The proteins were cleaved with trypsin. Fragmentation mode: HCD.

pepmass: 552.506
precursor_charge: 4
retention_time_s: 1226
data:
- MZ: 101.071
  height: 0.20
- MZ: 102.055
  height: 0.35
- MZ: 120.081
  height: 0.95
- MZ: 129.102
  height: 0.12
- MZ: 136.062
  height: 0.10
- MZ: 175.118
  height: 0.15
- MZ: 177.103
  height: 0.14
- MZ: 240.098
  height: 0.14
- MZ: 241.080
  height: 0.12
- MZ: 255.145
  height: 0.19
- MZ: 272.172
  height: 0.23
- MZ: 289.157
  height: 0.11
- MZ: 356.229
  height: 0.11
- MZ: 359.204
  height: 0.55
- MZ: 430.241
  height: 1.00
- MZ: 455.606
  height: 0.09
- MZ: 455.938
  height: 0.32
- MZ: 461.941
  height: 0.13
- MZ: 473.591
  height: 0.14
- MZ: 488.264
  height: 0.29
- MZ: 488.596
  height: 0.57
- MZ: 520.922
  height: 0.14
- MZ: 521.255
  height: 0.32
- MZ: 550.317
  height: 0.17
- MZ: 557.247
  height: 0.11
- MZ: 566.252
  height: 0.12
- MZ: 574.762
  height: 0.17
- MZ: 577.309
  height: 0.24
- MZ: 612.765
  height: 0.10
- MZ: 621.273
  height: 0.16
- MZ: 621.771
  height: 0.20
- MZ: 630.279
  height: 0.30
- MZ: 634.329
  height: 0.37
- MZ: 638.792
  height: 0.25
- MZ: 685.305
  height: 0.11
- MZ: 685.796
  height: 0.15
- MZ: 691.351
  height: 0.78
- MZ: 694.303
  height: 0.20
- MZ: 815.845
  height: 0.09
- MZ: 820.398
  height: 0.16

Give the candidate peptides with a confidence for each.
1) ENSKREEEEQQEGGFASPR, probability 99%

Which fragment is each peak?
430.241: y4
120.081: imm. F
691.351: y7
359.204: y3
634.329: y6
102.055: a1
630.279: b10++
577.309: y5
272.172: y2
621.771: b10-NH3++
694.303: b11++
101.071: imm. Q
255.145: y2-NH3
820.398: y8
621.273: b10-H2O++
685.796: b11-NH3++
175.118: y1
566.252: b9++
289.157: y5++
557.247: b9-H2O++
685.305: b11-H2O++
815.845: b14++